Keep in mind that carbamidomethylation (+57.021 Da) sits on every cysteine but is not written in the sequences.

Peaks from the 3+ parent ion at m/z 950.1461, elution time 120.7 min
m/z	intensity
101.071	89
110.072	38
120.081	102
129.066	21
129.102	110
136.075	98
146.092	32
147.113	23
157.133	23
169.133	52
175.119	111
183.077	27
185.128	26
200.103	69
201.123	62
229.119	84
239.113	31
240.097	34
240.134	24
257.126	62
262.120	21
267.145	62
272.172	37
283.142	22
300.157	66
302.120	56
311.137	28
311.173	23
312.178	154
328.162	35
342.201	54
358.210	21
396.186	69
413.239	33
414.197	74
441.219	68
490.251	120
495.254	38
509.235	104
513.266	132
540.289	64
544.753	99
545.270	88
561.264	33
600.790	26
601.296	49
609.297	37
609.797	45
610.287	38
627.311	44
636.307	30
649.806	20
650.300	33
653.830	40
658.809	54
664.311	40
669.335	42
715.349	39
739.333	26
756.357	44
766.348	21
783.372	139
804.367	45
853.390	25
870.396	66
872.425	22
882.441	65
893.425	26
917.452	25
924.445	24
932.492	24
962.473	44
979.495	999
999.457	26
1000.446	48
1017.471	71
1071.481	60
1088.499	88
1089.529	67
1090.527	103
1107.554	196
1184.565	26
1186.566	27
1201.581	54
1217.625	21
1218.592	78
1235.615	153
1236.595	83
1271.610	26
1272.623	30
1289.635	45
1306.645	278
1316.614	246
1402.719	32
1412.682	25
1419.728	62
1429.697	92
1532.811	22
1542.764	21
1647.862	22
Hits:
1. (fo)-QKEVNENFAIDLIAQQPVNEVEHR, 90%
Chemical formula: C123H194N36O42 | Mass error: +0.5 ppm | Share of listed intensity explained: 84% | Source protein: NADH dehydrogenase [ubiquinone] iron-sulfur protein 6, mitochondrial (Ndufs6, P52503) | Protein positions: 52-75 | Observed mass: 2847.416 Da
Ion assignments: immonium Q = 101.071 | immonium H = 110.072 | immonium F = 120.081 | a1 = 129.066 | AI-CO internal = 157.133 | y1 = 175.119 | AI internal = 185.128 | AQ internal = 200.103 | EV-CO internal = 201.123 | EV internal = 229.119 | QQ internal = 257.126 | NF internal = 262.120 | b2-H2O = 267.145 | AID internal = 300.157 | PVN internal = 311.173 | y2 = 312.178 | AQQ internal = 328.162 | IDL internal = 342.201 | b3-H2O = 396.186 | AIDL internal = 413.239 | b3 = 414.197 | y3 = 441.219 | y8 2+ = 490.251 | b4-H2O = 495.254 | b8 2+ = 509.235 | b4 = 513.266 | y4 = 540.289 | b9 2+ = 544.753 | y9-H2O 2+ = 545.270 | b10 2+ = 601.296 | b5-H2O = 609.297 | y10-NH3 2+ = 609.797 | b5-NH3 = 610.287 | b5 = 627.311 | b11-H2O 2+ = 649.806 | b11-NH3 2+ = 650.300 | y11 2+ = 653.830 | b11 2+ = 658.809 | y5 = 669.335 | b12 2+ = 715.349 | b6-NH3 = 739.333 | b6 = 756.357 | y6-NH3 = 766.348 | y6 = 783.372 | b7 = 870.396 | y7 = 882.441 | y8-NH3 = 962.473 | y8 = 979.495 | b8-H2O = 999.457 | b8-NH3 = 1000.446 | b8 = 1017.471 | b9-NH3 = 1071.481 | b9 = 1088.499 | y9-H2O = 1089.529 | y9-NH3 = 1090.527 | y9 = 1107.554 | b10-NH3 = 1184.565 | b10 = 1201.581 | y10-NH3 = 1218.592 | y10 = 1235.615 | y11-NH3 = 1289.635 | y11 = 1306.645 | b11 = 1316.614 | y12-NH3 = 1402.719 | b12-NH3 = 1412.682 | y12 = 1419.728 | b12 = 1429.697 | y13 = 1532.811 | b13 = 1542.764 | y14 = 1647.862

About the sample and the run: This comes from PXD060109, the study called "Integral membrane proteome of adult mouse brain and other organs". organism=Mus musculus. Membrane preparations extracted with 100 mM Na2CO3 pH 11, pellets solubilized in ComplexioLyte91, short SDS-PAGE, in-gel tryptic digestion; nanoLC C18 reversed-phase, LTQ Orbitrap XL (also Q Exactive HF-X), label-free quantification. Sample details: genotype: wild type; material: heart; extract: integral membrane fraction (carbonate-extracted); time: adult. Protease for the digest: trypsin.